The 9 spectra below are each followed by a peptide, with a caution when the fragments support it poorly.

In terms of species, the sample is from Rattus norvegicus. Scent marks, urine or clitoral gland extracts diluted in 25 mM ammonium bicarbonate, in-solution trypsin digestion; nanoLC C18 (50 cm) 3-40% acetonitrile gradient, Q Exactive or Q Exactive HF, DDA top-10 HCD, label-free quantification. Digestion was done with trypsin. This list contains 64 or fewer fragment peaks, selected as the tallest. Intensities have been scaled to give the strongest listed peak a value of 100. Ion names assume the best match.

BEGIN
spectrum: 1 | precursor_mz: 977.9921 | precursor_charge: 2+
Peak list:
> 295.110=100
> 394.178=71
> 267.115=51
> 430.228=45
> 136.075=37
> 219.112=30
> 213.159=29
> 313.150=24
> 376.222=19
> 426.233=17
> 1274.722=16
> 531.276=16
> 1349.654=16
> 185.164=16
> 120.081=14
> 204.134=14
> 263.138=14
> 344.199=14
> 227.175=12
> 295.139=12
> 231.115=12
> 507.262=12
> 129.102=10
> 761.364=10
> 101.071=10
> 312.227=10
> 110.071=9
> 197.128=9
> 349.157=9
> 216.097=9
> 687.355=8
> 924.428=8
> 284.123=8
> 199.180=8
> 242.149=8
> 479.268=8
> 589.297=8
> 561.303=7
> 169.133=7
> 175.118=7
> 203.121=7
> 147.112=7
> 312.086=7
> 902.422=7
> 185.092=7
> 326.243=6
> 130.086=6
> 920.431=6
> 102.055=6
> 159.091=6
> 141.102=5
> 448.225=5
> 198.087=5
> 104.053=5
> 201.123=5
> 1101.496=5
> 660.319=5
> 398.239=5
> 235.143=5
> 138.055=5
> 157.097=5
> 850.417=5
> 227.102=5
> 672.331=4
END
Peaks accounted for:
- y1 +K, 147.112
- y3 +PE[Carbamidomethyl], 430.228
- y4 +T, 531.276
- y5 +E, 660.319
- y6 +T, 761.364
- y7 +Y, 924.428
- y11, 1349.654
- b2 +YM, 295.110
- b3 +V, 394.178
- b4 +L, 507.262
- y1-H2O, 129.102
- y1-NH3, 130.086
- a2, 267.115
- a4, 479.268
- int PS-CO, 157.097
- int VP-CO, 169.133
- int PS, 185.092
- int VL-CO, 185.164
- int VP, 197.128
- int SQ-H2O, 198.087
- int MV-CO, 203.121
- int VL, 213.159
- int SQ, 216.097
- int MV, 231.115
- int QL, 242.149
- int PE[Carbamidomethyl], 284.123
- int PSQ-H2O, 295.139
- int VLV, 312.227
- int PSQ, 313.150
- int MVL, 344.199
- int PSQL, 426.233
- int PSQLY, 589.297
- imm(Q), 101.071
- imm(E), 102.055
- imm(M), 104.053
- imm(Y), 136.075
Call: YMVLVPSQLYTETPE[Carbamidomethyl]K
Match confidence: 0.70

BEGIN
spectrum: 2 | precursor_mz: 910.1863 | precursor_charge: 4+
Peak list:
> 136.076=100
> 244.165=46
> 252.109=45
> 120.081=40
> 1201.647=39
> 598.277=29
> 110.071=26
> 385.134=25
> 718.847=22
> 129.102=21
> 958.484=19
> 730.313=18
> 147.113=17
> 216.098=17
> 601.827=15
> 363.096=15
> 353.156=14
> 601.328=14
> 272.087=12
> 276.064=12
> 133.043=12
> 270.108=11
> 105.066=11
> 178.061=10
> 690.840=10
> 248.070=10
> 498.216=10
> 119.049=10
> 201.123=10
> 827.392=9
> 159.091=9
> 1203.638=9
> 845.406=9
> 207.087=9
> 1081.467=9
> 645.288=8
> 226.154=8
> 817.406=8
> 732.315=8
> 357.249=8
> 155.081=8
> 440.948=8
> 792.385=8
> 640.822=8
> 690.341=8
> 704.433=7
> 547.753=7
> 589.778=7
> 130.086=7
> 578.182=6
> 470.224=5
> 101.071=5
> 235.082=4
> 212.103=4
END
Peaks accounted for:
- y1 +K, 147.113
- y2 +P, 244.165
- y3 +L, 357.249
- y6 +FSL, 704.433
- y11, 1201.647
- y11(2+), 601.328
- b2 +GH[Carbamidomethyl], 252.109
- b3 +T, 353.156
- b6 +YVD, 730.313
- b9(2+) +IHN, 547.753
- b10(2+) +T, 598.277
- b12(2+) +IA, 690.341
- b13(2+) +G, 718.847
- b14(2+) +F, 792.385
- y1-H2O, 129.102
- y1-NH3, 130.086
- y2-H2O, 226.154
- b15-NH3(2+), 827.392
- int PG, 155.081
- int SL, 201.123
- int NT, 216.098
- int SC[Carbamidomethyl], 248.070
- int PGD, 270.108
- int C[Carbamidomethyl]D, 276.064
- int SC[Carbamidomethyl]D, 363.096
- int PGDD, 385.134
- int PGDDL, 498.216
- int PGDDLF, 645.288
- imm(Q), 101.071
- imm(H), 110.071
- imm(F), 120.081
- imm(C(cam)), 133.043
- imm(Y), 136.076
- y11(2+) M+1, 601.827
- b12(2+) M+1, 690.840
Call: GH[Carbamidomethyl]TYVDIHNTIAGFSQSC[Carbamidomethyl]DLYPGDDLFSLLPK
Match confidence: 0.25
Next best: [Carbamidomethyl]-GHTYVDIHNTIAGFSQSC[Carbamidomethyl]DLYPGDDLFSLLPK (confidence 0.10)
These differ only in where the modification sits.

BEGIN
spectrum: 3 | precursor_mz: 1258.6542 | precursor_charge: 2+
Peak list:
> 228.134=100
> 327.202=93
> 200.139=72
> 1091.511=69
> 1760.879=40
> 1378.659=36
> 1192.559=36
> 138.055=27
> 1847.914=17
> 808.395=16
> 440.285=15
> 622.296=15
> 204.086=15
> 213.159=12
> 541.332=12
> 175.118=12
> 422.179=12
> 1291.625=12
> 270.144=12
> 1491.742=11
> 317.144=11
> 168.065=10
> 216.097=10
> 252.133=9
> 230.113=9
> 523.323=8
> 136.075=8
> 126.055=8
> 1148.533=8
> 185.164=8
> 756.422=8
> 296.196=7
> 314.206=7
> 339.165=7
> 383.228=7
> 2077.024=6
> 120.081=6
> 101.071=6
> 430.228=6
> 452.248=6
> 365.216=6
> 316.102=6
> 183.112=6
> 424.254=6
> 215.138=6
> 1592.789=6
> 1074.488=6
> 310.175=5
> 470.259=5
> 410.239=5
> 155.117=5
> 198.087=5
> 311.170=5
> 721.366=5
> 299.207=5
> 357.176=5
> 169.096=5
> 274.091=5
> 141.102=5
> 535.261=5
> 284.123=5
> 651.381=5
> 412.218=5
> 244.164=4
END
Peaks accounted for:
- y1 +R, 175.118
- y3 +SC[Carbamidomethyl], 422.179
- y4 +L, 535.261
- y5 +S, 622.296
- y6 +V, 721.366
- y7 +S, 808.395
- y10 +PGE, 1091.511
- y11 +T, 1192.559
- y12 +V, 1291.625
- y13 +S, 1378.659
- y14 +L, 1491.742
- y15 +T, 1592.789
- y17 +PA, 1760.879
- y18 +S, 1847.914
- y20 +TQ, 2077.024
- b2 +NI, 228.134
- b3 +V, 327.202
- b4 +L, 440.285
- b5 +T, 541.332
- b7 +QS, 756.422
- y10-NH3, 1074.488
- b3-NH3, 310.175
- b5-H2O, 523.323
- b6-H2O, 651.381
- a2, 200.139
- a3, 299.207
- int PA-CO, 141.102
- int PA, 169.096
- int IV-CO, 185.164
- int QS-H2O, 198.087
- int IV, 213.159
- int LT, 215.138
- int QS, 216.097
- int TQ, 230.113
- int PAT-H2O, 252.133
- int PAT, 270.144
- int PGE, 284.123
- int VLT-H2O, 296.196
- int VLT, 314.206
- int TQS, 317.144
- int SPAT, 357.176
- int PATL, 383.228
- int LTQS, 430.228
- int PATLS, 470.259
- imm(Q), 101.071
Call: NIVLTQSPATLSVTPGESVSLSC[Carbamidomethyl]R
Match confidence: 0.99

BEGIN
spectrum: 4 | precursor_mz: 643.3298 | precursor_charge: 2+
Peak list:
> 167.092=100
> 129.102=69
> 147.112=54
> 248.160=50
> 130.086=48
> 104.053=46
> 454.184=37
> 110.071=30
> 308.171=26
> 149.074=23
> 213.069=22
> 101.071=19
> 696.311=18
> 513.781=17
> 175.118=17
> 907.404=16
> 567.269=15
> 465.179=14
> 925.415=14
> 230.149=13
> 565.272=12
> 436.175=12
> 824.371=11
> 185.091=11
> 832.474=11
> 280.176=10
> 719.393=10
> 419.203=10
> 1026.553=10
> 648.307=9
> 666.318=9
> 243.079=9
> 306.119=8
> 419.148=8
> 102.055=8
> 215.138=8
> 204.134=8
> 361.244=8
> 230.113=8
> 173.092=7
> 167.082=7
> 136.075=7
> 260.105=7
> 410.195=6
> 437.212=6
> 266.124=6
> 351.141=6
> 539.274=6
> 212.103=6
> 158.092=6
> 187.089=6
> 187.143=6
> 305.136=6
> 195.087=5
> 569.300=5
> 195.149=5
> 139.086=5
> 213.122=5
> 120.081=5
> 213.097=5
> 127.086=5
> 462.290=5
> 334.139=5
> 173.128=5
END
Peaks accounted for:
- y1 +K, 147.112
- y2 +T, 248.160
- y3 +L, 361.244
- y4 +T, 462.290
- y6 +EQ, 719.393
- y7 +L, 832.474
- y8 +H[Carbamidomethyl], 1026.553
- y8(2+), 513.781
- b2 +MQ, 260.105
- b3 +H[Carbamidomethyl], 454.184
- b4 +L, 567.269
- b5 +E, 696.311
- b6 +Q, 824.371
- b7 +T, 925.415
- y1-H2O, 129.102
- y1-NH3, 130.086
- y2-H2O, 230.149
- y9-NH3(2+), 569.300
- b2-NH3, 243.079
- b3-H2O, 436.175
- b7-H2O, 907.404
- a4, 539.274
- int TL-CO, 187.143
- int QT-H2O, 212.103
- int TL, 215.138
- int QT, 230.113
- int H[Carbamidomethyl]L-CO, 280.176
- int H[Carbamidomethyl]L, 308.171
- int H[Carbamidomethyl]LE-H2O, 419.203
- int H[Carbamidomethyl]LE, 437.212
- int QH[Carbamidomethyl]LE, 565.272
- imm(Q), 101.071
- imm(E), 102.055
- imm(M), 104.053
- imm(H), 110.071
Call: MQH[Carbamidomethyl]LEQTLTK
Match confidence: 0.90

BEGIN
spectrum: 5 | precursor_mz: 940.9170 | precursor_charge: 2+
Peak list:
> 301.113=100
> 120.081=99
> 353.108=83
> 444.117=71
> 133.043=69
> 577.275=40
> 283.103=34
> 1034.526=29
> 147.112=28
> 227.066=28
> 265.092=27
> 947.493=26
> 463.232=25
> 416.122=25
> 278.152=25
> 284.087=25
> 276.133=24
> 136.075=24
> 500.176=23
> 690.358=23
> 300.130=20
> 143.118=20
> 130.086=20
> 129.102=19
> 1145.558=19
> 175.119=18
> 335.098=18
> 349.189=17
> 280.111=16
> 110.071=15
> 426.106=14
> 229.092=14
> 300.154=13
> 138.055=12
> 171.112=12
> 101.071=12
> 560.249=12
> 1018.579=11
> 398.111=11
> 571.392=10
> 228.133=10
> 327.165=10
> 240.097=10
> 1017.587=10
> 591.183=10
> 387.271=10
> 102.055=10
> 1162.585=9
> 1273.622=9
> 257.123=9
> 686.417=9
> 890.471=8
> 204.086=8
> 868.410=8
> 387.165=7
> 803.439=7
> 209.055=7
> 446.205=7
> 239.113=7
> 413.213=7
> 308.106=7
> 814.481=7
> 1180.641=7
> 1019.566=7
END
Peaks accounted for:
- y1 +K, 147.112
- y2 +M, 278.152
- y3 +A, 349.189
- y4 +N, 463.232
- y5 +N, 577.275
- y6 +L, 690.358
- y7 +L, 803.439
- y8 +S, 890.471
- y9 +G, 947.493
- y10 +S, 1034.526
- y11 +Q, 1162.585
- b2 +EN[Ammonia-loss], 227.066
- b3 +G, 284.087
- b4 +C[Carbamidomethyl], 444.117
- b5 +F, 591.183
- y1-H2O, 129.102
- y1-NH3, 130.086
- y4-NH3, 446.205
- y5-NH3, 560.249
- y11-NH3, 1145.558
- y12-NH3, 1273.622
- b2-H2O, 209.055
- b4-H2O, 426.106
- a1, 102.055
- a4, 416.122
- int LN, 228.133
- int NN, 229.092
- int QQ, 257.123
- int FQ, 276.133
- int C[Carbamidomethyl]F-CO, 280.111
- int NNA, 300.130
- int C[Carbamidomethyl]F, 308.106
- int LNNA, 413.213
- imm(Q), 101.071
- imm(F), 120.081
- imm(C(cam)), 133.043
Call: EN[Ammonia-loss]GC[Carbamidomethyl]FQQSGSLLNNAMK
Match confidence: 0.75

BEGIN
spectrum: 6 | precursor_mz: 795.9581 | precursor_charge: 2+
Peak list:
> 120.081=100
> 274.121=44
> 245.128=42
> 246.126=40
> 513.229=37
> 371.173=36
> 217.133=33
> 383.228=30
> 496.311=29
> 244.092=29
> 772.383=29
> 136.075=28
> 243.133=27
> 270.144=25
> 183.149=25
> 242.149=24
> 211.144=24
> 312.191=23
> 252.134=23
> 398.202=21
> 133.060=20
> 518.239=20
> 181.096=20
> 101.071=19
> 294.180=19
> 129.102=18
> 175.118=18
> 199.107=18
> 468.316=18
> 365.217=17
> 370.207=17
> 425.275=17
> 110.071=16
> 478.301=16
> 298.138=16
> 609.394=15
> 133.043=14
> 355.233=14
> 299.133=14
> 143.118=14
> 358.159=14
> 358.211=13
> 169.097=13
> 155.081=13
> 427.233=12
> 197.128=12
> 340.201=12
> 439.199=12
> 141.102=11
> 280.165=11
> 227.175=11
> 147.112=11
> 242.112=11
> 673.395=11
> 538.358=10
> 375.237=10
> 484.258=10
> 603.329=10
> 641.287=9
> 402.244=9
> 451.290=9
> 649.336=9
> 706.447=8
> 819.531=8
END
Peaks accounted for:
- y8, 772.383
- b2 +AP, 169.097
- b3 +T, 270.144
- b4 +I, 383.228
- b5 +I, 496.311
- b6 +L, 609.394
- b7 +P, 706.447
- b8 +L, 819.531
- y2-NH3, 243.133
- y3-NH3, 358.159
- b3-H2O, 252.134
- b4-H2O, 365.217
- b5-H2O, 478.301
- a2, 141.102
- a3, 242.149
- a4, 355.233
- a5, 468.316
- int PGS, 242.112
- int PTI-H2O, 294.180
- int PGSG, 299.133
- int PTI, 312.191
- int PGSGV, 398.202
- int PTII, 425.275
- int PGSGVD, 513.229
- int PTIIL, 538.358
- imm(Q), 101.071
Call: APTIILPLPGSGVDQL
Match confidence: 0.90

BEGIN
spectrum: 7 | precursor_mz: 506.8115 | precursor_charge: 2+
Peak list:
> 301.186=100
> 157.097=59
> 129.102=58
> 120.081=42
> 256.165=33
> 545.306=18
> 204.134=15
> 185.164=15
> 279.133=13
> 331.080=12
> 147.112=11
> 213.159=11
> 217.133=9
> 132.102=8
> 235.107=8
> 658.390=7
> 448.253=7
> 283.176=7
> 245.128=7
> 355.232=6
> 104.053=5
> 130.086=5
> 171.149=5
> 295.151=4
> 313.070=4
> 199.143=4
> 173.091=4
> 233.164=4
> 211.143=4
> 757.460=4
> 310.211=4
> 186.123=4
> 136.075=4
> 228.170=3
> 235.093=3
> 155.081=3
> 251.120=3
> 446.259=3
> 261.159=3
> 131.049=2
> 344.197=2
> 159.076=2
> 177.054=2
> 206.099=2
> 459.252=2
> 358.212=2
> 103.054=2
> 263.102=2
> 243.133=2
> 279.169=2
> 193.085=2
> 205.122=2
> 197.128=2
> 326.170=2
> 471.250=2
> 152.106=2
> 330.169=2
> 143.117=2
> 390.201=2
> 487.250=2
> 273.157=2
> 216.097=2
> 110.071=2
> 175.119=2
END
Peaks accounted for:
- y1 +K, 147.112
- y2 +G, 204.134
- y3 +P, 301.186
- y4 +F, 448.253
- y5 +P, 545.306
- y5(2+), 273.157
- y6 +L, 658.390
- y7 +V, 757.460
- b1 +[Carbamyl]-L, 157.097
- b2 +V, 256.165
- b3 +V, 355.232
- y1-NH3, 130.086
- y2-H2O, 186.123
- y3-H2O, 283.176
- a1, 129.102
- a2, 228.170
- int PG, 155.081
- int VV-CO, 171.149
- int VL-CO, 185.164
- int VV, 199.143
- int LP, 211.143
- int VL, 213.159
- int PF-CO, 217.133
- int PF, 245.128
- int VLP, 310.211
- int LPF, 358.212
- imm(F), 120.081
Call: [Carbamyl]-LVVLPFPGK
Match confidence: 0.90

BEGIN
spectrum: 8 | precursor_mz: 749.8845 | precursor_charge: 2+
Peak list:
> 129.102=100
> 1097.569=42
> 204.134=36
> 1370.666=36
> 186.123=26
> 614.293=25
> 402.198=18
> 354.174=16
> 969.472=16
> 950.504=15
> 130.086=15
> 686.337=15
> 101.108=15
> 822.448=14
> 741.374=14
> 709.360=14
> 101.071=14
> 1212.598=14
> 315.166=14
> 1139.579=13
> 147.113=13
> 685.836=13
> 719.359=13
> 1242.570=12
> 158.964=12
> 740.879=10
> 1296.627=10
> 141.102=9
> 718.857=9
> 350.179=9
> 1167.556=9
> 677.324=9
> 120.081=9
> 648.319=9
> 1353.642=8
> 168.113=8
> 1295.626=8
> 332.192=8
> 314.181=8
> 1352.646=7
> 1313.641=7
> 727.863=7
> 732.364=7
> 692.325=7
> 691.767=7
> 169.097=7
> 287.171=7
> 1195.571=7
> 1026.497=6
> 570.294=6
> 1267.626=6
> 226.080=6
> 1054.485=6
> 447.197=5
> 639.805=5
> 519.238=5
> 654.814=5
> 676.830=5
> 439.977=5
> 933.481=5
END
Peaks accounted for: no assignments
Call: no reliable match

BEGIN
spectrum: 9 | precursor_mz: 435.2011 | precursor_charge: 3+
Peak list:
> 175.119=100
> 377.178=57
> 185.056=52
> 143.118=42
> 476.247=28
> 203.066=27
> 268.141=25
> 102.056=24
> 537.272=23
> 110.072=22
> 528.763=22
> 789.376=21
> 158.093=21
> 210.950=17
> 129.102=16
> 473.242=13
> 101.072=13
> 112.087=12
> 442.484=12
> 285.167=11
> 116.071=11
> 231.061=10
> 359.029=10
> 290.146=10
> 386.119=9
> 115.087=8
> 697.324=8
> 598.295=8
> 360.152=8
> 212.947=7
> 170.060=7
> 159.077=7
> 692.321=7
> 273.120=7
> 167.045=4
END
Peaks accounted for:
- y1 +R, 175.119
- y2 +D, 290.146
- y3 +S, 377.178
- y4 +V, 476.247
- y6 +SE, 692.321
- y7 +P, 789.376
- y8(2+) +R, 473.242
- y9(2+) +Q, 537.272
- b2 +DD, 231.061
- y1-NH3, 158.093
- y2-NH3, 273.120
- y3-NH3, 360.152
- y9-NH3(2+), 528.763
- a2, 203.066
- int QR, 285.167
- imm(Q), 101.072
- imm(E), 102.056
- imm(R-NH3), 112.087
Call: DDQRPSEVSDR
Match confidence: 0.99